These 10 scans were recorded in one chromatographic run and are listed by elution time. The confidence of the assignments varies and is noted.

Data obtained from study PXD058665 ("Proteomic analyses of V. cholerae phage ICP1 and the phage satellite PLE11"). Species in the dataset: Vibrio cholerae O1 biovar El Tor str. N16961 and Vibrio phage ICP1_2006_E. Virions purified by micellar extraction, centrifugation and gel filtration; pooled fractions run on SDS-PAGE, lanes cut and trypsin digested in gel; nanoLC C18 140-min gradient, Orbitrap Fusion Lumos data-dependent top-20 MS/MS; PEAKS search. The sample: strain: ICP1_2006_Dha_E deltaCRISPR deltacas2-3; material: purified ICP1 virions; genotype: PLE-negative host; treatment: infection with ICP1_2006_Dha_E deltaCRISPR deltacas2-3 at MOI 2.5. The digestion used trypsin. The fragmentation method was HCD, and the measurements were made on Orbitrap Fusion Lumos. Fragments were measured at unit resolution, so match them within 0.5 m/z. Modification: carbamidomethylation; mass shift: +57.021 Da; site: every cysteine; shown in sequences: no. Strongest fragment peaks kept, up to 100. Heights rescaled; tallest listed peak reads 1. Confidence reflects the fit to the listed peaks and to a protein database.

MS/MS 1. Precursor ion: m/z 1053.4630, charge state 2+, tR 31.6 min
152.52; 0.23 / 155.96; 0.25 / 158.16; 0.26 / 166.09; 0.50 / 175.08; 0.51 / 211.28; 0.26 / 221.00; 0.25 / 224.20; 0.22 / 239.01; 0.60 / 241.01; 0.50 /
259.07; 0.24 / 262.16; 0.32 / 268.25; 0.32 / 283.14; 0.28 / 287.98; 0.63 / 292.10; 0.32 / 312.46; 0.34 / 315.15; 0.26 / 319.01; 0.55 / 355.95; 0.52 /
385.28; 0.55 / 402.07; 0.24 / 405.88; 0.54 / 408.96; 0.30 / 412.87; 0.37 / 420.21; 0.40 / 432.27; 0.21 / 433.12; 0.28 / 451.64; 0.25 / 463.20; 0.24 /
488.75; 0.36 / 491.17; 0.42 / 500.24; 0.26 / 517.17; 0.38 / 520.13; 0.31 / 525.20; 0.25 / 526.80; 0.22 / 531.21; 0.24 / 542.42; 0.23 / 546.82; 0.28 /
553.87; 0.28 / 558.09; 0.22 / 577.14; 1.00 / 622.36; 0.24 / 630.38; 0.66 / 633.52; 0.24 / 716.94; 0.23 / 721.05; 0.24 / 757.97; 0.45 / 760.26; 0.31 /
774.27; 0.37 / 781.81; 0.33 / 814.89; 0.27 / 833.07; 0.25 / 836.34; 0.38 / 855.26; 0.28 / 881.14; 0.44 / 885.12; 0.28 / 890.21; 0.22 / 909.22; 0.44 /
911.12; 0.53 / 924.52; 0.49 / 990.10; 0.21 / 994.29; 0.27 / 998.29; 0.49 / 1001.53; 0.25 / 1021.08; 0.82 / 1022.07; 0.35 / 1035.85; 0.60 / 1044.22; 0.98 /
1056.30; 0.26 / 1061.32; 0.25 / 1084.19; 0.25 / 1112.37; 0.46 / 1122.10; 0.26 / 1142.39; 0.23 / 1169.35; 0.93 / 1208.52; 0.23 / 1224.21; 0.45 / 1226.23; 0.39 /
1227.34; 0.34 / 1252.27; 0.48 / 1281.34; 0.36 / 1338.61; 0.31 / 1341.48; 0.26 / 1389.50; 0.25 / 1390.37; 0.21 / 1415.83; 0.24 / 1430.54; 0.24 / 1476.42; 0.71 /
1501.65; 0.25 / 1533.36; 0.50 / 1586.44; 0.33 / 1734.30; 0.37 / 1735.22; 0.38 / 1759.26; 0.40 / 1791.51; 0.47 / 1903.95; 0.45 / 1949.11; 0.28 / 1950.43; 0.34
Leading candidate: GSR(me)GGSGGSYGGGGSGGGYGGGSGSR (confidence 0.75) or something unlisted (confidence 0.25)
Identified fragments:
* 175.08 = y1
* 262.16 = y2
* 315.15 = b3
* 319.01 = y3
* 405.88 = y4
* 463.20 = y5
* 520.13 = y6
* 577.14 = y7
* 630.38 = b8
* 716.94 = b9
* 911.12 = y11
* 994.29 = b12
* 998.29 = y12
* 1044.22 = precursor-H2O++
* 1112.37 = y14
* 1169.35 = y15
* 1226.23 = y16
* 1227.34 = y16 M+1
* 1252.27 = b16
* 1389.50 = y17
* 1390.37 = y17 M+1
* 1476.42 = y18
* 1533.36 = y19
* 1586.44 = b20
* 1734.30 = y22
* 1735.22 = y22 M+1
* 1791.51 = y23

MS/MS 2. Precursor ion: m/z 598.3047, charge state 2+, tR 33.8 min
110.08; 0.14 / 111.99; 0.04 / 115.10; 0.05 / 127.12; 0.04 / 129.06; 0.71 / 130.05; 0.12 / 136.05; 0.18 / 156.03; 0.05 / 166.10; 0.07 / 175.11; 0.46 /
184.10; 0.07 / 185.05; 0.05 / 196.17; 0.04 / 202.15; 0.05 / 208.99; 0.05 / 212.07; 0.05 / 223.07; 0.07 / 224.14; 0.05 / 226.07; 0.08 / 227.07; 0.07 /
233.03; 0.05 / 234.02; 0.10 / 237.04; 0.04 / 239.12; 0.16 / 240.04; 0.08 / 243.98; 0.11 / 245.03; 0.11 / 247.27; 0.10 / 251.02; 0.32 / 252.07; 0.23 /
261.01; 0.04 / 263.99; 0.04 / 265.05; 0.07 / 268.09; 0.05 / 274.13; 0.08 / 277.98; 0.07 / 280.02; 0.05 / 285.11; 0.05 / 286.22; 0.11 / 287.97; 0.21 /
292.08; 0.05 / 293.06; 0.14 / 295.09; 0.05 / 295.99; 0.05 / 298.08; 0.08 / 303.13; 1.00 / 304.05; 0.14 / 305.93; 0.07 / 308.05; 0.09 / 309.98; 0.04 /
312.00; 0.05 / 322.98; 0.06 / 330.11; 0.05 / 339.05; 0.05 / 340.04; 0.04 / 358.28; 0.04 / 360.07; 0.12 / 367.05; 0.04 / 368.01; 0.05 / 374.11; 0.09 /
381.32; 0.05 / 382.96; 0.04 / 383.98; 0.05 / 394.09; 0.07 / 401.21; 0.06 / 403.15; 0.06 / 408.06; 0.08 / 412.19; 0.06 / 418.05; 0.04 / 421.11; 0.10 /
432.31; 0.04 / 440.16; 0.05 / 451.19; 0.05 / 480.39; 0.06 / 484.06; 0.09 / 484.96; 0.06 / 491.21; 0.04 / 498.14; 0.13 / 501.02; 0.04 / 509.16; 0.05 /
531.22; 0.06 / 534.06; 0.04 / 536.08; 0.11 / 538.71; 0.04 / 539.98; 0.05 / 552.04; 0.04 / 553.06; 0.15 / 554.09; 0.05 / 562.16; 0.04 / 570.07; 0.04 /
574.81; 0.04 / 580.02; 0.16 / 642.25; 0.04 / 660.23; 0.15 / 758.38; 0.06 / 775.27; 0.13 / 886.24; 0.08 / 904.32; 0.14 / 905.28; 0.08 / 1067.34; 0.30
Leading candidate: KYEDEIN(deam)KR (confidence 0.40) or something unlisted (confidence 0.60)
Identified fragments:
* 136.05 = imm(Y)
* 175.11 = y1
* 263.99 = a2
* 274.13 = b2-H2O
* 285.11 = y2-H2O
* 292.08 = b2
* 303.13 = y2
* 403.15 = b3-H2O
* 418.05 = y3
* 421.11 = b3
* 531.22 = y4
* 536.08 = b4
* 642.25 = y5-H2O
* 660.23 = y5
* 775.27 = y6
* 886.24 = y7-H2O
* 904.32 = y7
* 905.28 = y7 M+1
* 1067.34 = y8

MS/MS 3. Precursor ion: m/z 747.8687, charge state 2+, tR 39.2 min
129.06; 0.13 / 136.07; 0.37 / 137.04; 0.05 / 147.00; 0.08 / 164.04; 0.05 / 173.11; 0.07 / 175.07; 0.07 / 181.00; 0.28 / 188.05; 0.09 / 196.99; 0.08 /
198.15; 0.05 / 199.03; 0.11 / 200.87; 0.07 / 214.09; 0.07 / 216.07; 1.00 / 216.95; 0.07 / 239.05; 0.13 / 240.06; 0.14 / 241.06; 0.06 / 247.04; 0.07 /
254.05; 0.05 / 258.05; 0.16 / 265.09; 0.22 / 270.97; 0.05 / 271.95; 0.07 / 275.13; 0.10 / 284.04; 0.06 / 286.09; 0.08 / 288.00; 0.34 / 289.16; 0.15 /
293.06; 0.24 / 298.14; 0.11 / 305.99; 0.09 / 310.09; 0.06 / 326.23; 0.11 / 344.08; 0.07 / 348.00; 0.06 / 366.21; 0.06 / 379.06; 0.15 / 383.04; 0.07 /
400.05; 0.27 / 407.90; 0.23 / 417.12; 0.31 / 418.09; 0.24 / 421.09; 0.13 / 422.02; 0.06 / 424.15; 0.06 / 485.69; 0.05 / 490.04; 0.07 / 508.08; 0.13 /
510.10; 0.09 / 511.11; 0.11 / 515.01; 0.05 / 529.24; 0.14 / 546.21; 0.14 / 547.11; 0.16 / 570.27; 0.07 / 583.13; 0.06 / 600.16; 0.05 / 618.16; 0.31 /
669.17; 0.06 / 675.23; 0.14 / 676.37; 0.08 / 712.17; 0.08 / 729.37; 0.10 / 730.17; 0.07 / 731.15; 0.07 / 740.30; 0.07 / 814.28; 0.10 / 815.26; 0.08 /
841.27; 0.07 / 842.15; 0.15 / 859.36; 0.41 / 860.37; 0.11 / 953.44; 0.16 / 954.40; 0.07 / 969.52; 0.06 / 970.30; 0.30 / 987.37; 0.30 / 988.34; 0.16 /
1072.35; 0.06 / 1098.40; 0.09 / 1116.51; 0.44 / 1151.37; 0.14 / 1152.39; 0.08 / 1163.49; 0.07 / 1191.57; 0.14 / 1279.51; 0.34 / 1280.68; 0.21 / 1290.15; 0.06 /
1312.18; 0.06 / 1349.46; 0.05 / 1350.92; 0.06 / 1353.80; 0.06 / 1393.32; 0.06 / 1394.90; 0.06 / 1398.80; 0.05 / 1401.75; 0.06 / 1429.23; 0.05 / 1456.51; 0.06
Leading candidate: SQYEQLAEQ(deam)NRK (confidence 0.70) or SQYEQLAEQNR(cit)K (confidence 0.15) or SQYEQLAEQN(deam)RK (confidence 0.10)
Identified fragments (top candidate):
* 129.06 = y1-H2O
* 136.07 = imm(Y)
* 147.00 = y1
* 188.05 = a2
* 199.03 = b2-NH3
* 216.07 = b2
* 286.09 = y2-NH3
* 379.06 = b3
* 400.05 = y3-NH3
* 417.12 = y3
* 421.09 = y7-H2O++
* 490.04 = b4-H2O
* 508.08 = b4
* 529.24 = y4-NH3
* 546.21 = y4
* 618.16 = b5-H2O
* 675.23 = y5
* 676.37 = y5 M+1
* 731.15 = b6-H2O
* 841.27 = y7-H2O
* 859.36 = y7
* 860.37 = y7 M+1
* 987.37 = y8
* 988.34 = y8 M+1
* 1098.40 = y9-H2O
* 1116.51 = y9
* 1279.51 = y10
* 1280.68 = y10 M+1

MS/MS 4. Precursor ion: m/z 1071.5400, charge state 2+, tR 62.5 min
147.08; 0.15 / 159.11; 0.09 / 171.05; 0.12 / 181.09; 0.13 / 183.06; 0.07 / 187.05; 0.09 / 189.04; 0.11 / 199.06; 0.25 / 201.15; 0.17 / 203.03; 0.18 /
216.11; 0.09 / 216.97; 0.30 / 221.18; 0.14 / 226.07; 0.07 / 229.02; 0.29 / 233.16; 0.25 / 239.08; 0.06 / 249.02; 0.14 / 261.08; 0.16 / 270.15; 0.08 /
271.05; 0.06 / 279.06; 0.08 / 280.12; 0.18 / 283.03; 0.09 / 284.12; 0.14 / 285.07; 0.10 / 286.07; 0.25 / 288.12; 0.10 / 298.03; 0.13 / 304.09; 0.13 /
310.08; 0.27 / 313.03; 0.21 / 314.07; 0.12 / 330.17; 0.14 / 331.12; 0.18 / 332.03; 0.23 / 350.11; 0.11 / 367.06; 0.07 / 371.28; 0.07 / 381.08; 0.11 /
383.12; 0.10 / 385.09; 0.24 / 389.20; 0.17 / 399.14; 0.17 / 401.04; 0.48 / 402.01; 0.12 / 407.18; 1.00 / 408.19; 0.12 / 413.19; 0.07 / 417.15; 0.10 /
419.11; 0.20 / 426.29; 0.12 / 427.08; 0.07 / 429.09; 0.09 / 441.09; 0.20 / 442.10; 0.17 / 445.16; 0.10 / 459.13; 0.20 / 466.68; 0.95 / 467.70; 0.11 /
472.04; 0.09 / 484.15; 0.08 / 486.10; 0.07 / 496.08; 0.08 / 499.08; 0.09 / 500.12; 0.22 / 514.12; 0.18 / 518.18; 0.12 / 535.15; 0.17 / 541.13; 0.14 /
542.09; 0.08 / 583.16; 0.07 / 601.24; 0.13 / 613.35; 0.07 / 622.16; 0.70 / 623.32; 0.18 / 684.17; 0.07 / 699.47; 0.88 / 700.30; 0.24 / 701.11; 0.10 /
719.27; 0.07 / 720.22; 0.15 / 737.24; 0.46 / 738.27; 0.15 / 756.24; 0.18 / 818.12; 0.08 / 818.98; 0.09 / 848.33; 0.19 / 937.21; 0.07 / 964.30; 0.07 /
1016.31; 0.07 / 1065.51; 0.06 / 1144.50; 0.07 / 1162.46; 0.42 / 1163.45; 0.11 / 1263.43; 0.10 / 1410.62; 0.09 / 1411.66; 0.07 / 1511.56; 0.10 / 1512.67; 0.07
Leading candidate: IDTDSVTFTPTVQN(deam)SKPYK (confidence 0.90)
Identified fragments:
* 147.08 = y1
* 229.02 = b2
* 310.08 = y2
* 330.17 = b3
* 389.20 = y3-H2O
* 407.18 = y3
* 408.19 = y3 M+1
* 417.15 = a4
* 445.16 = b4
* 514.12 = b5-H2O
* 518.18 = y4-NH3
* 535.15 = y4
* 613.35 = b6-H2O
* 622.16 = y5
* 623.32 = y5 M+1
* 719.27 = y6-H2O
* 720.22 = y6-NH3
* 737.24 = y6
* 738.27 = y6 M+1
* 756.24 = y13++
* 848.33 = y7-NH3
* 964.30 = y8
* 1065.51 = y9
* 1144.50 = y10-H2O
* 1162.46 = y10
* 1163.45 = y10 M+1
* 1263.43 = y11
* 1410.62 = y12
* 1411.66 = y12 M+1
* 1511.56 = y13
* 1512.67 = y13 M+1

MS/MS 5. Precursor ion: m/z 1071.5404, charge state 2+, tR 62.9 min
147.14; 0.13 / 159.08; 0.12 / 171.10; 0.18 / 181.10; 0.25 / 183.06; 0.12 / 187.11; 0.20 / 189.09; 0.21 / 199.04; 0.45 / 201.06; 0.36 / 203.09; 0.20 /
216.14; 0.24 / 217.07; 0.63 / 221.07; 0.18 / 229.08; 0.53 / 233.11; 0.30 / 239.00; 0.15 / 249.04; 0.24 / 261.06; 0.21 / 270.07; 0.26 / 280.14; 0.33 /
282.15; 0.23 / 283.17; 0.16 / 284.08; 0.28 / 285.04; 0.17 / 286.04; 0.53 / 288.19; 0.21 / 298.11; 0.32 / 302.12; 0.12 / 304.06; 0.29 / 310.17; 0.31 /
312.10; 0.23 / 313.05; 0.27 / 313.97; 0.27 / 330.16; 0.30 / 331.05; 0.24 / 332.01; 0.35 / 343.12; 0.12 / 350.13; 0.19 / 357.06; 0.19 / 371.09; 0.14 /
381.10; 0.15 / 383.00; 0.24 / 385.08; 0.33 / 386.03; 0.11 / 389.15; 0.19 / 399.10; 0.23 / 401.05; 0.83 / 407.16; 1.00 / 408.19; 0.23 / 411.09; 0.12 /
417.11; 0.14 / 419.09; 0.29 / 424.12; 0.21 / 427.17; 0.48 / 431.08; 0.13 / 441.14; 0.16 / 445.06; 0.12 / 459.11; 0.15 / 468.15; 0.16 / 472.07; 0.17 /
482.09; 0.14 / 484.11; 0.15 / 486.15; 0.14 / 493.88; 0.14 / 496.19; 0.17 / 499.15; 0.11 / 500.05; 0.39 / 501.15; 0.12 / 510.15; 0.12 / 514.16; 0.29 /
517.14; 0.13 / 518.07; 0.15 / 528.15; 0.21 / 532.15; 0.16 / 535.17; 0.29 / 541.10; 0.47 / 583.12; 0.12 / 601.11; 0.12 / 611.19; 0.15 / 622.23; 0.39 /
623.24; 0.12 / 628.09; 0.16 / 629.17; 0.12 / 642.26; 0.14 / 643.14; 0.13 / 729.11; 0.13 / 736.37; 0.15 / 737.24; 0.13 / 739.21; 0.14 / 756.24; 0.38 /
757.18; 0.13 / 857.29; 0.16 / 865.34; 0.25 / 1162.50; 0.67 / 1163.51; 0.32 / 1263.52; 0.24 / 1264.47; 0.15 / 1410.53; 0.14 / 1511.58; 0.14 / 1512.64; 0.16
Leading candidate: IDTDSVTFTPTVQN(deam)SKPYK (confidence 0.50) or IDTDSVTFTPTVQ(deam)NSKPYK (confidence 0.45)
Identified fragments (top candidate):
* 147.14 = y1
* 201.06 = a2
* 229.08 = b2
* 302.12 = a3
* 310.17 = y2
* 312.10 = b3-H2O
* 330.16 = b3
* 389.15 = y3-H2O
* 407.16 = y3
* 408.19 = y3 M+1
* 417.11 = a4
* 427.17 = b4-H2O
* 445.06 = b4
* 514.16 = b5-H2O
* 532.15 = b5
* 535.17 = y4
* 622.23 = y5
* 623.24 = y5 M+1
* 756.24 = y13++
* 865.34 = y7
* 1162.50 = y10
* 1163.51 = y10 M+1
* 1263.52 = y11
* 1264.47 = y11 M+1
* 1410.53 = y12
* 1511.58 = y13
* 1512.64 = y13 M+1

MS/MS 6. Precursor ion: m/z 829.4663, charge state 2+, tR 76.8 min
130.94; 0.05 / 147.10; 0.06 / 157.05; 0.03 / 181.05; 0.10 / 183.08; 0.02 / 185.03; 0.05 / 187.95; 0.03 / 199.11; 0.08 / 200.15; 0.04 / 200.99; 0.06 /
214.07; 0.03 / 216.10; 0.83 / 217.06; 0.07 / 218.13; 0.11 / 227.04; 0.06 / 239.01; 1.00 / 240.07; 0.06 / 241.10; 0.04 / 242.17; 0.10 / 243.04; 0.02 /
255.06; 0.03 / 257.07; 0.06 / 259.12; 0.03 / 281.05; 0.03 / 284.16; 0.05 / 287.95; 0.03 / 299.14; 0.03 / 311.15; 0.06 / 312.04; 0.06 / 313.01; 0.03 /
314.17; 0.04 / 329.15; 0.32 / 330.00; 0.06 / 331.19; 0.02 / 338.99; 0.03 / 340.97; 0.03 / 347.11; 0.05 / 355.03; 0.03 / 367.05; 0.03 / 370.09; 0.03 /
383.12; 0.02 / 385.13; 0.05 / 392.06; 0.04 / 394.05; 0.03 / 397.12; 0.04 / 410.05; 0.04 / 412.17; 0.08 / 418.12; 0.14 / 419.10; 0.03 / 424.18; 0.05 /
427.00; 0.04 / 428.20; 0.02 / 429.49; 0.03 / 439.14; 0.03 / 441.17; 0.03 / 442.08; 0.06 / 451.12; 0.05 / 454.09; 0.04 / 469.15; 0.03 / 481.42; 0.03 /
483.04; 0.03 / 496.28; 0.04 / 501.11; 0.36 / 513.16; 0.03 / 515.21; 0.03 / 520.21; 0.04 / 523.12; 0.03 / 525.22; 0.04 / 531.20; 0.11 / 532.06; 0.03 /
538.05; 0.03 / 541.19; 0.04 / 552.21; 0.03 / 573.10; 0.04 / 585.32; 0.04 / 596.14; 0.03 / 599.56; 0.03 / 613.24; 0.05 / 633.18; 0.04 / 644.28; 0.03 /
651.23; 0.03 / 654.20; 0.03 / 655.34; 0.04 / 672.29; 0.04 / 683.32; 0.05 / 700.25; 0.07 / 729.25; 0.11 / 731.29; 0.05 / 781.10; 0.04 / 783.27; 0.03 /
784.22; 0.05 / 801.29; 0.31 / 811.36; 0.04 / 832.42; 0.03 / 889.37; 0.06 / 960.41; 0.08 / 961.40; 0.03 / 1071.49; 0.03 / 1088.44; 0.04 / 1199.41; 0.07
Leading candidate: SQILQQAGTSILAQ(deam)AK (confidence 0.99)
Identified fragments:
* 147.10 = y1
* 187.95 = a2
* 199.11 = b2-NH3
* 216.10 = b2
* 218.13 = y2
* 311.15 = b3-H2O
* 329.15 = b3
* 347.11 = y3
* 418.12 = y4
* 419.10 = y4 M+1
* 424.18 = b4-H2O
* 442.08 = b4
* 531.20 = y5
* 532.06 = y5 M+1
* 552.21 = b5-H2O
* 644.28 = y6
* 731.29 = y7
* 832.42 = y8
* 889.37 = y9
* 960.41 = y10
* 961.40 = y10 M+1
* 1071.49 = y11-NH3
* 1088.44 = y11

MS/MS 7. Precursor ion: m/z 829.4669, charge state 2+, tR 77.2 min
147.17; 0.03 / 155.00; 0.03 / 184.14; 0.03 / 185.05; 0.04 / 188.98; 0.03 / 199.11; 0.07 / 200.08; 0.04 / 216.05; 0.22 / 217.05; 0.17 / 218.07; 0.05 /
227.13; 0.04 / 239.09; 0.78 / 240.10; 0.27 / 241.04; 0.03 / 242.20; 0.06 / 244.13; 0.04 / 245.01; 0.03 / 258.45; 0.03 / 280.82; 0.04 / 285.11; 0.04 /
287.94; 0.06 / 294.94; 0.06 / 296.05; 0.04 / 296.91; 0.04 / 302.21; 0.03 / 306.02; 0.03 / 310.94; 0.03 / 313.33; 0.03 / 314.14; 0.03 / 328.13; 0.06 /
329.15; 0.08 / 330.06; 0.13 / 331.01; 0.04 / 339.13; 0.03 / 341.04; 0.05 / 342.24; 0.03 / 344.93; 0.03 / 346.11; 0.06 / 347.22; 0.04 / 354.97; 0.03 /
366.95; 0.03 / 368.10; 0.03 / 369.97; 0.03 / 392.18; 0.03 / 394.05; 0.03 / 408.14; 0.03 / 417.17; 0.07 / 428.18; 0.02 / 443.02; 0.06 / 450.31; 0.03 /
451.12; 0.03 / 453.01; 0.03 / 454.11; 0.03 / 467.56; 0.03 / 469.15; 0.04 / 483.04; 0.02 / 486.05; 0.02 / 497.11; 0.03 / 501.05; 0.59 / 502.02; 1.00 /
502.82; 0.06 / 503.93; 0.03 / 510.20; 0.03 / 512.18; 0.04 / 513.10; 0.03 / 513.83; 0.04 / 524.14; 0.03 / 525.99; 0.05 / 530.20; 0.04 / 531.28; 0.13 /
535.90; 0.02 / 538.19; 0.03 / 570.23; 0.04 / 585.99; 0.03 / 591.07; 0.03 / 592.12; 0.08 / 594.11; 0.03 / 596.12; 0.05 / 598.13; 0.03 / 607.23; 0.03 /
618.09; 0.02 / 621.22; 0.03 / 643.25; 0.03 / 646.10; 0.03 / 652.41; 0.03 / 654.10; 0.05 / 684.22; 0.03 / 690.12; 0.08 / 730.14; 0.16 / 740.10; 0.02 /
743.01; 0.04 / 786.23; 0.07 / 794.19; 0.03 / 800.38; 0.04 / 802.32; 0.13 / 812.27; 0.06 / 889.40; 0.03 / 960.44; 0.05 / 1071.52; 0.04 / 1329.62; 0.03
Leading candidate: no confident match

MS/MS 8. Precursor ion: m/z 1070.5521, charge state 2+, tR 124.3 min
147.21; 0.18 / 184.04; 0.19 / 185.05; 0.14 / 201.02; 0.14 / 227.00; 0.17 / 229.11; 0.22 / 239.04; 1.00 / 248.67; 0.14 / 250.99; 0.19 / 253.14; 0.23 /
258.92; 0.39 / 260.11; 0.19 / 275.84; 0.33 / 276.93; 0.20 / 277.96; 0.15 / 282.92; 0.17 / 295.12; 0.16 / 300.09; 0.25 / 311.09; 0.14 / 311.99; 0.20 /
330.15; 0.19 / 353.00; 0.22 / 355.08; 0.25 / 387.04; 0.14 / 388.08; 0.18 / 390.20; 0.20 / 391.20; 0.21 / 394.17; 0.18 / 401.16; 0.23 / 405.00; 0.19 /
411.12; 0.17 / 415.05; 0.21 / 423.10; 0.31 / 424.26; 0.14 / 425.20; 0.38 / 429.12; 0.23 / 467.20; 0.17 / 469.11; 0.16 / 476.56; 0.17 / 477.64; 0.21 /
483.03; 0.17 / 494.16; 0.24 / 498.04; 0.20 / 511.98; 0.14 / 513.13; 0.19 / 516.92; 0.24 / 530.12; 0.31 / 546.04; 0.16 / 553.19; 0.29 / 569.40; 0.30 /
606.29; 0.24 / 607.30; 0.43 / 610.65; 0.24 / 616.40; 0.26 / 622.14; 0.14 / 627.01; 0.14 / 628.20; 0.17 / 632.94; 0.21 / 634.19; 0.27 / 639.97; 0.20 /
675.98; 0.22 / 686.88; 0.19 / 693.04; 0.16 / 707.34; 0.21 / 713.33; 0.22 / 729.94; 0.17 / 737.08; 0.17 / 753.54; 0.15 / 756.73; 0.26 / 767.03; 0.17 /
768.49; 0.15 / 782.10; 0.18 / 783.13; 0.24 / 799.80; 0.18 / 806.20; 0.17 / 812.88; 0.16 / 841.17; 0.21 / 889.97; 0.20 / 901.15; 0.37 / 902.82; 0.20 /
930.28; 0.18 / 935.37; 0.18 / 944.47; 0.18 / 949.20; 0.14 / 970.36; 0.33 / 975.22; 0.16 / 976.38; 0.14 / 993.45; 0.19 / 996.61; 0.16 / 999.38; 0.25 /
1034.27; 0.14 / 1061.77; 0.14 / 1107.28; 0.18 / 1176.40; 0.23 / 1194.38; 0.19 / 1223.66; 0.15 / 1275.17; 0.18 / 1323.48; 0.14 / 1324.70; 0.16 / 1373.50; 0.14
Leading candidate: ADLEM(ox)Q(deam)IESLKEELAYLK (confidence 0.15) or ADLEM(ox)QIESLKEELAYLK selected as M+1 (confidence 0.15) or something unlisted (confidence 0.70)
Identified fragments (top candidate):
* 260.11 = y2
* 300.09 = b3
* 401.16 = a4
* 411.12 = b4-H2O
* 423.10 = y3
* 429.12 = b4
* 494.16 = y4
* 607.30 = y5
* 930.28 = b8-NH3
* 993.45 = y8
* 1034.27 = b9

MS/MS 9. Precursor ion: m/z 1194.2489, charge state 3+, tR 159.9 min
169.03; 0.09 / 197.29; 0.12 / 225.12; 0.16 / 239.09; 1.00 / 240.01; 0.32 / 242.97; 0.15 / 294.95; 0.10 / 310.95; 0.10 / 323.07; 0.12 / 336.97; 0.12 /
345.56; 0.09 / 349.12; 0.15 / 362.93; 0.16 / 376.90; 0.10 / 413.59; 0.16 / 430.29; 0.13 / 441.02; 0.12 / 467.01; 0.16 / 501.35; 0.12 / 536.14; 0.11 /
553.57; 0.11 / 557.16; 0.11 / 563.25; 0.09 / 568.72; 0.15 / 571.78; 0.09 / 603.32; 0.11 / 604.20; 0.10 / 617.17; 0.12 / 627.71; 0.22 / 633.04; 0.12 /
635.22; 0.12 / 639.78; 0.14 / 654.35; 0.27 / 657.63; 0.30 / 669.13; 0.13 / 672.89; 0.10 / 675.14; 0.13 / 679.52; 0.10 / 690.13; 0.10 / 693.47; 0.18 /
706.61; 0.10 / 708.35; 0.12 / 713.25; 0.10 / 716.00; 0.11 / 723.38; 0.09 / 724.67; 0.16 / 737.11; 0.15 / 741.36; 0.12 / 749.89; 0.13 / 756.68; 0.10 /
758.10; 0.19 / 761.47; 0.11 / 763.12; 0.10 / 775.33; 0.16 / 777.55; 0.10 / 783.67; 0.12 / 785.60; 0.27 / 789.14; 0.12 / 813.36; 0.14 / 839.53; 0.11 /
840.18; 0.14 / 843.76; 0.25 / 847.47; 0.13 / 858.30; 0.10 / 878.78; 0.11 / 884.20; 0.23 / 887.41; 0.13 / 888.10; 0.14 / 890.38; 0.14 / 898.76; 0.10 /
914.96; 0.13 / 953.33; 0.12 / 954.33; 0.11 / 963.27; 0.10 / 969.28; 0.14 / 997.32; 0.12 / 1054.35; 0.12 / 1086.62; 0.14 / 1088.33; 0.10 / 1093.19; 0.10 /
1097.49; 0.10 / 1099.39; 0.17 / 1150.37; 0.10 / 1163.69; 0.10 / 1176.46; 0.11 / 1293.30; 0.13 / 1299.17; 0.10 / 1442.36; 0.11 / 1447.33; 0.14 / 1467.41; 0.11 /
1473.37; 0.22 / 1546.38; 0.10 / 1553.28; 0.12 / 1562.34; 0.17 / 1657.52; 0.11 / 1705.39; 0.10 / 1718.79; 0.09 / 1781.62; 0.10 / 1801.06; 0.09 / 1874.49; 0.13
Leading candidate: unknown

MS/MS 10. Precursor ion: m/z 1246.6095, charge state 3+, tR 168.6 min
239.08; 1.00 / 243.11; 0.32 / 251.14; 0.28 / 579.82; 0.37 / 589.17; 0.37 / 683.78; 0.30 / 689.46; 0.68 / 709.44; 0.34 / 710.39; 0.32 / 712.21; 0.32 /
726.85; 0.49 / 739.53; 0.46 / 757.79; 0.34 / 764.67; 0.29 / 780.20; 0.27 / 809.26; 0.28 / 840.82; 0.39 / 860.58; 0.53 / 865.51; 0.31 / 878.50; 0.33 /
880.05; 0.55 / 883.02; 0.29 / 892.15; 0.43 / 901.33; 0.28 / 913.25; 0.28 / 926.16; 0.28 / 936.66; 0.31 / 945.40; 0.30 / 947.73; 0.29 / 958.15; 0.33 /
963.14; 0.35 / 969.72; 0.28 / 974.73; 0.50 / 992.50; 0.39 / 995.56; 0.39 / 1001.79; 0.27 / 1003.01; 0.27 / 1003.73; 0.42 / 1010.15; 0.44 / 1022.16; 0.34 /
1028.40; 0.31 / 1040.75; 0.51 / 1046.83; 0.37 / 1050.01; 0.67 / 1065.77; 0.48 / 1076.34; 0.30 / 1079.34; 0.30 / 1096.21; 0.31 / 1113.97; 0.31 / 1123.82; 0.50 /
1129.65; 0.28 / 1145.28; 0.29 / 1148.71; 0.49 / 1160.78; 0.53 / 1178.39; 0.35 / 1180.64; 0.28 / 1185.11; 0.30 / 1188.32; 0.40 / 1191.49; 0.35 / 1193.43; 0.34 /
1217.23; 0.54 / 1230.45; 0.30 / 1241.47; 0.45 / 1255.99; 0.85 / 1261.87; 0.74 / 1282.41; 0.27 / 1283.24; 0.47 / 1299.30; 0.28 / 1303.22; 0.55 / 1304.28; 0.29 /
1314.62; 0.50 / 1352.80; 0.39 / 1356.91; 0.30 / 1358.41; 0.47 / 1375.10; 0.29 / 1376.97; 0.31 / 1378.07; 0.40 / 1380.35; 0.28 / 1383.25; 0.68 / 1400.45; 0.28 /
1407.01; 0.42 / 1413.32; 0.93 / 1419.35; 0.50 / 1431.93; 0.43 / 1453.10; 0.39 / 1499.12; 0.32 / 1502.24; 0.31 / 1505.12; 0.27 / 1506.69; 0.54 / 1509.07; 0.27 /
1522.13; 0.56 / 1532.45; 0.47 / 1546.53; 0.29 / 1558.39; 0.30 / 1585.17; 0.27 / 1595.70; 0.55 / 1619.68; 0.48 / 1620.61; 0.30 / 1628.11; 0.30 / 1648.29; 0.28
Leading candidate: no confident match